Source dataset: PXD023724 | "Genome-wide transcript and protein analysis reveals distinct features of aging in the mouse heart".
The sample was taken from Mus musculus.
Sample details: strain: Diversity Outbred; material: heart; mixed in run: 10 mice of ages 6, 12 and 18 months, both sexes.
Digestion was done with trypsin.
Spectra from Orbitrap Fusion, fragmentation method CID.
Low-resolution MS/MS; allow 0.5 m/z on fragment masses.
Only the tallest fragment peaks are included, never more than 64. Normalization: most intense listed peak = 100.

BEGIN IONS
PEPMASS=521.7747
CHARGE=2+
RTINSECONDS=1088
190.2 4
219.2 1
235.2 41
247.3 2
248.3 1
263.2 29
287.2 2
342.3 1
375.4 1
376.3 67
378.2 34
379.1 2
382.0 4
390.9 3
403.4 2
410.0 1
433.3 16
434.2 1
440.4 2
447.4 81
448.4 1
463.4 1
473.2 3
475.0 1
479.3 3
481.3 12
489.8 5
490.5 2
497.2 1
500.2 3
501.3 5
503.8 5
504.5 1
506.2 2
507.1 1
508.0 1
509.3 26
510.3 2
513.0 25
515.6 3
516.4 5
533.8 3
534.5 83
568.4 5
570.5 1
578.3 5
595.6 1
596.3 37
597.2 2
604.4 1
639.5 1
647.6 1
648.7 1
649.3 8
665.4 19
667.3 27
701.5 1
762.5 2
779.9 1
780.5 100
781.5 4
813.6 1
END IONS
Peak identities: 376.3 y(1) +K[+229.1629], 447.4 y(2) +A, 534.5 y(3) +S, 665.4 y(4) +M, 780.5 y(5) +D, 390.9 y(5)(2+), 440.4 y(6)(2+) +V, 263.2 b(2) +YV, 378.2 b(3) +D, 509.3 b(4) +M, 596.3 b(5) +S, 667.3 b(6) +A, 516.4 y(3)-H2O, 762.5 y(5)-H2O, 578.3 b(5)-H2O, 649.3 b(6)-H2O, 235.2 a(2), 481.3 a(4), 568.4 a(5), 513.0 parent-H2O(2+), 379.1 b(3) M+1, 448.4 y(2) M+1, 510.3 b(4) M+1, 597.2 b(5) M+1, 781.5 y(5) M+1
Putative IDs:
1) YVDMSAK[+229.1629] (almost certain)
Modified residues: a TMT 6/10/11-plex tag on K7
Molecular formula: C43[13C]4H76N9[15N]O14S
Calculated mass: 1041.5368 Da
Error: -1.8 ppm
Intensity explained: 88%
Bonds covered: 6 of 6
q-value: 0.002
Protein match: ATP synthase peripheral stalk subunit OSCP, mitochondrial (Atp5po, Q9DB20)
Protein positions: 193-199
Observed mass: 1041.535 Da